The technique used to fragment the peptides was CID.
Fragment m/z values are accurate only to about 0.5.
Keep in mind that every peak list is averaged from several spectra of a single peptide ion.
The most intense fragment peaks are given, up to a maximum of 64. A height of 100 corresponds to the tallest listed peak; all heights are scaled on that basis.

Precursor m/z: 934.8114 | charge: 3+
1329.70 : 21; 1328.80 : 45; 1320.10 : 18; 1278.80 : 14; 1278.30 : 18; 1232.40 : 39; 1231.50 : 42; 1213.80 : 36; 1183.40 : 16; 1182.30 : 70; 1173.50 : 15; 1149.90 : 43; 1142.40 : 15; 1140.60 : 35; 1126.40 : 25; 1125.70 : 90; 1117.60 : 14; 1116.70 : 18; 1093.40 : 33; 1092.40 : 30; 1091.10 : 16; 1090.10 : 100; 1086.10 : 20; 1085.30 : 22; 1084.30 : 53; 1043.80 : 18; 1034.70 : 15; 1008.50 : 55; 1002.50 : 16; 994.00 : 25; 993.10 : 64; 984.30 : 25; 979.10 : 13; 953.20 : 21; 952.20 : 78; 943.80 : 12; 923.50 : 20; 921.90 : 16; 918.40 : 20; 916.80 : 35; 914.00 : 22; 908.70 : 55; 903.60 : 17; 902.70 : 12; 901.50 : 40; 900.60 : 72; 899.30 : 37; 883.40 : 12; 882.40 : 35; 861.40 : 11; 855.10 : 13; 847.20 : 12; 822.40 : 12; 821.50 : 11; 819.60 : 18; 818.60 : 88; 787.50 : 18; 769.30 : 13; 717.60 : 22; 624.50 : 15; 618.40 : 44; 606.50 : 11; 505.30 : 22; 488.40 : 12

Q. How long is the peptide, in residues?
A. 26 residues.

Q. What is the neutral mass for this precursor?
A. The value is 2801.412 Da, the product of (m/z − 1.00728) and 3.

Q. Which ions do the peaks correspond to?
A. [(505.30, "y4"), (618.40, "y5"), (717.60, "y6"), (818.60, "y7"), (1002.50, "y9"), (903.60, "y16++"), (952.20, "y17++"), (1008.50, "y18++"), (1090.10, "y19++"), (1125.70, "y20++"), (1182.30, "y21++"), (1231.50, "y22++"), (624.50, "b7"), (787.50, "b8"), (900.60, "b9"), (993.10, "b19++"), (1043.80, "b20++"), (1093.40, "b21++"), (1149.90, "b22++"), (1213.80, "b23++"), (1278.30, "b24++"), (1328.80, "b25++"), (606.50, "b7-H2O"), (1034.70, "b20-H2O++"), (819.60, "y7 13C"), (901.50, "b9 13C")]

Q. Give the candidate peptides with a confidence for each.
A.
1. GPSVVLAYLPYHSADDDAITVLQETK	0.99

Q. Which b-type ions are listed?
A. b7, b8, b9, b19, b20, b21, b22, b23, b24 and b25.